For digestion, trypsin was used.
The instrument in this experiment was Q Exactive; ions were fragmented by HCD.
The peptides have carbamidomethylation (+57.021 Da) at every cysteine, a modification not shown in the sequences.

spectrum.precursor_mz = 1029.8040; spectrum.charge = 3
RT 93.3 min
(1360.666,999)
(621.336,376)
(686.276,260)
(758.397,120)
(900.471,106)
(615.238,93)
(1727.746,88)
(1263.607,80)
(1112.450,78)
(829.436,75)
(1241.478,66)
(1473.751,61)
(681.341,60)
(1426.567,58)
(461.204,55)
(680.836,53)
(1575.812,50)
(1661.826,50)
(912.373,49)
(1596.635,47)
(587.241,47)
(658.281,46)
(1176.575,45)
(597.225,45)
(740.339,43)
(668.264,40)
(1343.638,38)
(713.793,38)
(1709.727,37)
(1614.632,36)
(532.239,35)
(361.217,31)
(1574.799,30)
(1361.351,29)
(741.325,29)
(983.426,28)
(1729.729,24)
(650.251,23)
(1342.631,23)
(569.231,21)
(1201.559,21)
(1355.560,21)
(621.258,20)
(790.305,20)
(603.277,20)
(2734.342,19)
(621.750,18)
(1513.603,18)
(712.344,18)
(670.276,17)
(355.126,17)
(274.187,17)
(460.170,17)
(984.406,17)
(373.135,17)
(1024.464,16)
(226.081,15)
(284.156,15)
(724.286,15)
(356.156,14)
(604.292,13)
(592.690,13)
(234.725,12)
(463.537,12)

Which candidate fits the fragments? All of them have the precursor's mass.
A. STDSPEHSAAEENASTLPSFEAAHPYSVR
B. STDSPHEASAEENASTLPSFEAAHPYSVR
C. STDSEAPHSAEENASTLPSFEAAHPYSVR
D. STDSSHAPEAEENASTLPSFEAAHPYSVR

Option D. Totals of matched b and y ions: 23 for A, 23 for B, 23 for C and 26 for D.

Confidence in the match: 0.99
Peak labels: 274.19 y2, 361.22 y3, 373.14 b4-H2O, 460.17 b5-H2O, 461.20 int(PSFE), 532.24 int(PSFEA), 587.24 a6, 597.23 b6-H2O, 603.28 int(PSFEAA), 615.24 b6, 621.26 b12^2+, 621.34 y5, 658.28 a7, 668.26 b7-H2O, 680.84 y12^2+, 681.34 y12^2+ isotope, 686.28 b7, 713.79 b14^2+, 758.40 y6, 829.44 y7, 900.47 y8, 912.37 b9, 1112.45 b11, 1176.58 y10, 1201.56 y22^2+, 1241.48 b12, 1263.61 y11, 1342.63 y12-H2O, 1343.64 y12-NH3, 1355.56 b13, 1360.67 y12, 1426.57 b14, 1473.75 y13, 1513.60 b15, 1574.80 y14, 1575.81 y14 isotope, 1596.64 b16-H2O, 1614.63 b16, 1661.83 y15, 1709.73 b17-H2O, 1727.75 b17